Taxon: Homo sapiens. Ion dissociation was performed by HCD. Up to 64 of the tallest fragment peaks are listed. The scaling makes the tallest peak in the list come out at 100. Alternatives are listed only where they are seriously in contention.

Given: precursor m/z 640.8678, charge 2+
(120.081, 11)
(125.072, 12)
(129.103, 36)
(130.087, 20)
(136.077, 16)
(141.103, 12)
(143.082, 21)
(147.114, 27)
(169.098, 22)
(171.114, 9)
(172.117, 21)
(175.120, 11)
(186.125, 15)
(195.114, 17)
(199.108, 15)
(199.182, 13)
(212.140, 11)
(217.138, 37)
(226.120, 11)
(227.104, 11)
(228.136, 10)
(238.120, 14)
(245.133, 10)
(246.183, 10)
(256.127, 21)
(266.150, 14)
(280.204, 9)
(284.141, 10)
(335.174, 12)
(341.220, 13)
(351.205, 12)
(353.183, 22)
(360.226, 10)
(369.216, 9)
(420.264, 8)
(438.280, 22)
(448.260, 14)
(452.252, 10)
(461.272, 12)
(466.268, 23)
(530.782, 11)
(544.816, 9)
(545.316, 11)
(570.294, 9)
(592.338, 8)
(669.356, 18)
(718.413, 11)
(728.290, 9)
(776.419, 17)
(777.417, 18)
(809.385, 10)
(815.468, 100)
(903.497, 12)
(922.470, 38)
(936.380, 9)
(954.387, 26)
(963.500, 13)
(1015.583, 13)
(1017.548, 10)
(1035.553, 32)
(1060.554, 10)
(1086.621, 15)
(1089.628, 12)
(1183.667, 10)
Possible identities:
  PPASLPGSLTNVK (99%)
Formula: C57H97N15O18 | Monoisotopic mass: 1279.7136 Da | Mass error: +5.8 ppm | From protein: Serine/threonine-protein kinase B-raf (BRAF, P15056) | Residues: 402-414 | Precursor neutral mass: 1279.721 Da | Order not shown by the fragments: G7-L9
What each peak is:
(120.081, 11) ?
(125.072, 12) ?
(129.103, 36) y1-H2O+
(130.087, 20) y1-NH3+
(136.077, 16) ?
(141.103, 12) ?
(143.082, 21) ?
(147.114, 27) y1+
(169.098, 22) ?
(171.114, 9) ?
(172.117, 21) ?
(175.120, 11) ?
(186.125, 15) ?
(195.114, 17) b2+
(199.108, 15) ?
(199.182, 13) ?
(212.140, 11) ?
(217.138, 37) ?
(226.120, 11) ?
(227.104, 11) ?
(228.136, 10) ?
(238.120, 14) ?
(245.133, 10) ?
(246.183, 10) y2+
(256.127, 21) ?
(266.150, 14) b3+
(280.204, 9) ?
(284.141, 10) ?
(335.174, 12) b4-H2O+
(341.220, 13) ?
(351.205, 12) ?
(353.183, 22) b4+
(360.226, 10) y3+
(369.216, 9) int. PASL
(420.264, 8) ?
(438.280, 22) ?
(448.260, 14) b5-H2O+
(452.252, 10) ?
(461.272, 12) y4+
(466.268, 23) b5+
(530.782, 11) ?
(544.816, 9) ?
(545.316, 11) b6-H2O+
(570.294, 9) int. PGSLTN
(592.338, 8) y12++
(669.356, 18) ?
(718.413, 11) y7+
(728.290, 9) ?
(776.419, 17) ?
(777.417, 18) ?
(809.385, 10) ?
(815.468, 100) y8+
(903.497, 12) b10-H2O+
(922.470, 38) ?
(936.380, 9) ?
(954.387, 26) ?
(963.500, 13) ?
(1015.583, 13) y10+
(1017.548, 10) b11-H2O+
(1035.553, 32) b11+
(1060.554, 10) ?
(1086.621, 15) y11+
(1089.628, 12) ?
(1183.667, 10) y12+